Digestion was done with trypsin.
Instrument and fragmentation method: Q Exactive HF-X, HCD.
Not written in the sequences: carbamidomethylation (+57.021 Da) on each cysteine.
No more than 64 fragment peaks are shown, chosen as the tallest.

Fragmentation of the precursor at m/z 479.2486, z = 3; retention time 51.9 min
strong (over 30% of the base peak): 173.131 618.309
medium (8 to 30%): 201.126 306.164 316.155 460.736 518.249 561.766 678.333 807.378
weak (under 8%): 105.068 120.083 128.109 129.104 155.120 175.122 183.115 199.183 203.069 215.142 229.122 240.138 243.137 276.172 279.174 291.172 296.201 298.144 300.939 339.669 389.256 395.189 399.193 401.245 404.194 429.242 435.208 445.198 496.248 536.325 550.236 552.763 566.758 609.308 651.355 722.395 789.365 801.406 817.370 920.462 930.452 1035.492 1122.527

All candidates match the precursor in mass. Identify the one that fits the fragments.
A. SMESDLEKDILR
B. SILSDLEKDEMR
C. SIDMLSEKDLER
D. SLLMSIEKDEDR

Answer B: SILSDLEKDEMR.

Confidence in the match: high, 99%
Peak labels:
175.12,y1+
306.16,y2+
435.21,y3+
550.24,y4+
678.33,y5+
339.67,y5++
807.38,y6+
404.19,y6++
920.46,y7+
460.74,y7++
1035.49,y8+
518.25,y8++
1122.53,y9+
561.77,y9++
618.31,y10++
201.13,b2+
401.25,b4+
789.37,y6-H2O+
395.19,y6-H2O++
552.76,y9-H2O++
609.31,y10-H2O++
183.12,b2-H2O+
296.20,b3-H2O+
173.13,a2+
203.07,SD internal
215.14,LE-CO internal
229.12,DL internal
243.14,LE internal
298.14,LSD-H2O internal
316.16,LSD internal
429.24,ILSD internal
445.20,SDLE internal